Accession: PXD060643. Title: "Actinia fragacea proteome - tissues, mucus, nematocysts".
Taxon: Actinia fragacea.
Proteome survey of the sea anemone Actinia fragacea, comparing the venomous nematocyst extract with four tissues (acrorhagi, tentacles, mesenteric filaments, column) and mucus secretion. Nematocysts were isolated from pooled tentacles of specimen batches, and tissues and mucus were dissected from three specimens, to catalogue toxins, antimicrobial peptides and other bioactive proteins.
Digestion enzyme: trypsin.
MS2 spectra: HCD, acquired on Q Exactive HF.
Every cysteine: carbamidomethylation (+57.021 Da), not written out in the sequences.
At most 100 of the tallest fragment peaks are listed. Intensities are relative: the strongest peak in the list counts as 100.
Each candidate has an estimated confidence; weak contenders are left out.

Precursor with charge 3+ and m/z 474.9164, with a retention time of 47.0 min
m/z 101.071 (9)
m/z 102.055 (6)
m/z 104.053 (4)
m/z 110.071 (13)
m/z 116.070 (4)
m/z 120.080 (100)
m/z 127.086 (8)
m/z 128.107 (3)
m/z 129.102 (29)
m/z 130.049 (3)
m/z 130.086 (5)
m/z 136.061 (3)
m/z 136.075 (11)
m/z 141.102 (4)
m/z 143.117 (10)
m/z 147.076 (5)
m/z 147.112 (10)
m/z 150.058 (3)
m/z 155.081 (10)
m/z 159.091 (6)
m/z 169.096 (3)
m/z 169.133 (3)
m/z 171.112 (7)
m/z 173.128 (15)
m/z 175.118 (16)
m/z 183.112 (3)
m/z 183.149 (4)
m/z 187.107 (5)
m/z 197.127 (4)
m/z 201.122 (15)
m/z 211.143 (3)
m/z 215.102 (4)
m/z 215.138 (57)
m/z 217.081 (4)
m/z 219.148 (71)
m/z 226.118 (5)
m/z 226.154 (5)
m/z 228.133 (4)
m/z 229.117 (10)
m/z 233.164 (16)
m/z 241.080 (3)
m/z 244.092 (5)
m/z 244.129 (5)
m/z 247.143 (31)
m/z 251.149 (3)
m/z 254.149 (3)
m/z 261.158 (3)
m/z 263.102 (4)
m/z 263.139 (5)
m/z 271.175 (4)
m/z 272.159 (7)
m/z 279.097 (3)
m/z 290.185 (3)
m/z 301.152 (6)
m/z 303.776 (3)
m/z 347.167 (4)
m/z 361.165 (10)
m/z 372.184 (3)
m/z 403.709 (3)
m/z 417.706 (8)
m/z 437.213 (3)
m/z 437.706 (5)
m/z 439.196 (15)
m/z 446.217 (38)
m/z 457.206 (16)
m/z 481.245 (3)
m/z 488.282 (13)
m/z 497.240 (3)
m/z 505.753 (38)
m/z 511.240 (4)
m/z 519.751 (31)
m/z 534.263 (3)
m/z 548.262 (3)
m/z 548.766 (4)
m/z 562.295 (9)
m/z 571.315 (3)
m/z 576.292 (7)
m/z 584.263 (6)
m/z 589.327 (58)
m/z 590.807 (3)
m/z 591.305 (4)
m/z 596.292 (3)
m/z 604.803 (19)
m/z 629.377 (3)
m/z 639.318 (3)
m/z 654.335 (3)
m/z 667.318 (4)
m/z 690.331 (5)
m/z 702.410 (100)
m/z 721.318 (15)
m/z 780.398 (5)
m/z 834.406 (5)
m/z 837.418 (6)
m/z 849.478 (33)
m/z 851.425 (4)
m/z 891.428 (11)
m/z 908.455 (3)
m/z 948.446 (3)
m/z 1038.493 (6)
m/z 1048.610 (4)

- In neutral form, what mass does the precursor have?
  By the relation M = (m/z − 1.00728) × 3, M is 1421.727 Da.

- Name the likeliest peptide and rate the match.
  KDQPDHLGFLGPV
Estimated confidence: 0.99
Other possibilities: none close

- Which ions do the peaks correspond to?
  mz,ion
120.080,F immonium
702.410,y7
589.327,y6
215.138,y2
446.217,b8(2+)
519.751,b9(2+)
604.803,b11(2+)
233.164,FL-CO internal
721.318,b6
110.071,H immonium
891.428,b8
143.117,LG-CO internal
361.165,b6(2+)
155.081,GP internal
101.071,Q immonium
417.706,b7(2+)
127.086,GP-CO internal
272.159,y3
576.292,b10(2+)
171.112,LG internal
1038.493,b9
584.263,b5
226.118,b2-H2O
244.092,DQ internal
437.706,b8-NH3(2+)
244.129,b2
834.406,b7
197.127,y2-H2O
667.318,PDHLGF internal
511.240,b9-NH3(2+)
596.292,b11-NH3(2+)
437.213,b8-H2O(2+)
261.158,FL internal
372.184,b3
251.149,HL internal
254.149,y3-H2O

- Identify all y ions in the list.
  y2, y3, y6 and y7.

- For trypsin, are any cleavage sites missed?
  Cleavage was missed after K1, for a total of 1.

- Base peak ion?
  That peak, m/z 120.080, is F immonium: the immonium ion of phenylalanine.